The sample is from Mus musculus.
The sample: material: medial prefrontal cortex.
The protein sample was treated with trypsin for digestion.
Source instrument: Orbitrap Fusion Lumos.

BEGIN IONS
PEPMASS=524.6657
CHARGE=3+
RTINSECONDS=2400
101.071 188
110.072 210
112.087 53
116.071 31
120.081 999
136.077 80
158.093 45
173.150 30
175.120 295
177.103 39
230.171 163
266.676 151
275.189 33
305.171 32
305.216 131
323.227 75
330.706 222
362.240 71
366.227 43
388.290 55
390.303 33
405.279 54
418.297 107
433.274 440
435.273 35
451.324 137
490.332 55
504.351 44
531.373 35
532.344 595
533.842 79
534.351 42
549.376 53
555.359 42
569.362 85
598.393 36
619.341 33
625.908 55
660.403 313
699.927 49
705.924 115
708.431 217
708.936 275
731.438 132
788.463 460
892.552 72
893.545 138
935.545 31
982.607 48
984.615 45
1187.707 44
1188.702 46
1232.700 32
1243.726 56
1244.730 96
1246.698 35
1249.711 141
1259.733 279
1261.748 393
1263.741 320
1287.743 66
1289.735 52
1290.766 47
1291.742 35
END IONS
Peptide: (+304.21)-EK(+304.21)LSALFR
Match probability: 45%
Also possible: (+304.21)-EK(+304.21)LSAIFR [45%]
The sequence fits with Ile and with Leu.
Observed mass: 1570.975 Da
Annotated peaks (best match):
ion	m/z
imm. F	120.081
y1+	175.120
tag ion	305.216
b5++	569.362
b4++	533.842
b6++	625.908
b3++	490.332
imm. R-NH3	112.087
y1-NH3+	158.093
y3+	435.273